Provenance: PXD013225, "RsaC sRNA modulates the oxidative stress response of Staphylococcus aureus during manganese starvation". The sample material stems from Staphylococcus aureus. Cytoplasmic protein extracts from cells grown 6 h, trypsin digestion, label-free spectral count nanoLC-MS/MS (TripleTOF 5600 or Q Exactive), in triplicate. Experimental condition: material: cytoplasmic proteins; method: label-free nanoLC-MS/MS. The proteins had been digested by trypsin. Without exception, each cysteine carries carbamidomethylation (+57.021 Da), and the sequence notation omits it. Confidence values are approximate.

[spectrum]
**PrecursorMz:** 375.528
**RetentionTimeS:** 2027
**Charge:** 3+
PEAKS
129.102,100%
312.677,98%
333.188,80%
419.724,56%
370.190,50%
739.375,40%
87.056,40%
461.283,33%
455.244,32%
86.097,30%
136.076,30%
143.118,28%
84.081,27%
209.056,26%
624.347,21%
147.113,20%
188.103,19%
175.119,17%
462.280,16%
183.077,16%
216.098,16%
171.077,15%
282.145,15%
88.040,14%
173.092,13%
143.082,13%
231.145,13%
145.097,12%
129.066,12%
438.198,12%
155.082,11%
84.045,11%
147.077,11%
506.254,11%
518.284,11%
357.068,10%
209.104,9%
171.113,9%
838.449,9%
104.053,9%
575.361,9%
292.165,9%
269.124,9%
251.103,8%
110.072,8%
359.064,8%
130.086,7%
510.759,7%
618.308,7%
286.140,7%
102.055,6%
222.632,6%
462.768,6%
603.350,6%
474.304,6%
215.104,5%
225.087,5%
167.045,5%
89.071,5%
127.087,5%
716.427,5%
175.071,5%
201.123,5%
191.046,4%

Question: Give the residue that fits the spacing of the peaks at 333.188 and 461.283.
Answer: Gap: 128.095 | Match: lysine (K) | Residue mass: 128.095

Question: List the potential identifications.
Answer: NTAVDYKGTR
Reliability: high

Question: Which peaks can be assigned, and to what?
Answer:
- 175.119: y1
- 333.188: y3
- 461.283: y4
- 231.145: y4^2
- 624.347: y5
- 312.677: y5^2
- 739.375: y6
- 370.190: y6^2
- 838.449: y7
- 419.724: y7^2
- 455.244: y8^2
- 216.098: b2
- 222.632: y4-17^2
- 269.124: b3-18
- 87.056: a1
- 188.103: a2
- 143.118: internal AV-28
- 145.097: internal TA-28
- 155.082: internal TA-18
- 171.113: internal AV
- 173.092: internal TA
- 215.104: internal VD
- 286.140: internal AVD
- 292.165: internal YK
- 84.081: immonium K-17
- 88.040: immonium D
- 136.076: immonium Y

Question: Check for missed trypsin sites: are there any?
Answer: 1 found, after K7.

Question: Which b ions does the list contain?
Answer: b2.

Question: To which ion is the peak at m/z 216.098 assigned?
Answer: The peak at m/z 216.098 is b2: the first 2 residues (NT), charge 1+.

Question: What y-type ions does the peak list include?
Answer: y1, y3, y4, y5, y6, y7 and y8.